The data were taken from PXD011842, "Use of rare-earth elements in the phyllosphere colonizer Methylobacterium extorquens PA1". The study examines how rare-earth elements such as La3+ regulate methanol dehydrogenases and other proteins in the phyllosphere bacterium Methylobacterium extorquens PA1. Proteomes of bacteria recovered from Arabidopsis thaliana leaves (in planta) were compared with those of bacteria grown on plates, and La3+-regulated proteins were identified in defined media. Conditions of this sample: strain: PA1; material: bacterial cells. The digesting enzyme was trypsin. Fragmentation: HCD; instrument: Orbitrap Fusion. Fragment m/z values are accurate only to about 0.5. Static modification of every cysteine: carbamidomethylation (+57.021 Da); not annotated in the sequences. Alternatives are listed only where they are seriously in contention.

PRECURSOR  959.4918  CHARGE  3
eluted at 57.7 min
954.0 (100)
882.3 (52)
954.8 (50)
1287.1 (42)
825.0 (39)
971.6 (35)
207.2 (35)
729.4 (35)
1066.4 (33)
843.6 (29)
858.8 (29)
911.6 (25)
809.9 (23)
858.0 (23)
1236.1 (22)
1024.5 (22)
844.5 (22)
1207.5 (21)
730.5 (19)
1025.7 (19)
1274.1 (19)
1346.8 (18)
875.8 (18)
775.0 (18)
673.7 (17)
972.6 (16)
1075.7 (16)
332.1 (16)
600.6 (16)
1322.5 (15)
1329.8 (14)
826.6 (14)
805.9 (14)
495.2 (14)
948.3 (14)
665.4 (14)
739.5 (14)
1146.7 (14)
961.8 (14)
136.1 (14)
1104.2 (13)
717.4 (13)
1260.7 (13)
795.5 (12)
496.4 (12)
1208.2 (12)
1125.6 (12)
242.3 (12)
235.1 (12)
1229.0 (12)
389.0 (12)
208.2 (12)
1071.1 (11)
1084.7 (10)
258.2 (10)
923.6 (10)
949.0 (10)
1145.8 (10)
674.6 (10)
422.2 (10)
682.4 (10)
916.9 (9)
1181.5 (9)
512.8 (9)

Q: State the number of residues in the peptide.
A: 26 residues.

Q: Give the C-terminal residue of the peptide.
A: Lysine, symbol K.

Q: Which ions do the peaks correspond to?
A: 971.6 y8 | 207.2 a2 | 729.4 y6 | 843.6 y7 | 809.9 y14^2 | 1236.1 y22^2 | 1207.5 y21^2 | 730.5 y6 isotope | 673.7 y11^2 | 972.6 y8 isotope | 332.1 y3 | 1329.8 b13 | 495.2 y4 | 665.4 b13^2 | 136.1 immonium Y | 235.1 b2 | 1084.7 y9 | 258.2 y2-NH3 | 1145.8 b11

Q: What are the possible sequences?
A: AYATGPDKDLLLASDFNIKNPHYGQK (confidence 0.99)

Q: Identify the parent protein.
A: Methanol dehydrogenase, alpha subunit (mxaF, A0A1P8QPB7), residues 225 to 250; number of other genes with the same peptide: 1.

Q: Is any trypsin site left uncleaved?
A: 2 altogether: after K8 and K19.